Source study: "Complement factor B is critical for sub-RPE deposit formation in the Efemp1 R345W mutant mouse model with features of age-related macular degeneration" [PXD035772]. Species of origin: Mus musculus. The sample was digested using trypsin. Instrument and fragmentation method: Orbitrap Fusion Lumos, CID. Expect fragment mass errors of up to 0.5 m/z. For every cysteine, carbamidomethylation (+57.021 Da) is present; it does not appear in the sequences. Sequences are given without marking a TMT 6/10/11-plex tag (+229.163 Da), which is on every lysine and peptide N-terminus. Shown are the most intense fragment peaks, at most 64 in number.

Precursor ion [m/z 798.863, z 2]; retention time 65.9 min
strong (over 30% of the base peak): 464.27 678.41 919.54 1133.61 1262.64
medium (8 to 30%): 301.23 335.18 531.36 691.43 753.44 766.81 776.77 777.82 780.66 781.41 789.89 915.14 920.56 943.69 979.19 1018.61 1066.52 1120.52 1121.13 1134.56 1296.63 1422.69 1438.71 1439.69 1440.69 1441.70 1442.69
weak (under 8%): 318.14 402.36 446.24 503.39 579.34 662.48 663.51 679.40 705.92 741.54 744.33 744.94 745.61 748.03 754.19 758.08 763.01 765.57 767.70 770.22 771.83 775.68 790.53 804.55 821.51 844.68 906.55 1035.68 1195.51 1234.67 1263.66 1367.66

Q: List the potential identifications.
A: ATECLDVDECR [very strong]

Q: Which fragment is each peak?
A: {"301.23": "b1", "318.14": "y2-NH3", "335.18": "y2", "402.36": "b2", "446.24": "y3-H2O", "464.27": "y3", "503.39": "a3", "531.36": "b3", "579.34": "y4", "663.51": "a4", "678.41": "y5", "679.40": "y5 iso1", "691.43": "b4", "789.89": "prec-H2O 2+", "804.55": "b5", "906.55": "y7", "919.54": "b6", "920.56": "b6 iso1", "1018.61": "b7", "1066.52": "y8", "1133.61": "b8", "1134.56": "b8 iso1", "1195.51": "y9", "1234.67": "a9", "1262.64": "b9", "1263.66": "b9 iso1", "1296.63": "y10", "1422.69": "b10"}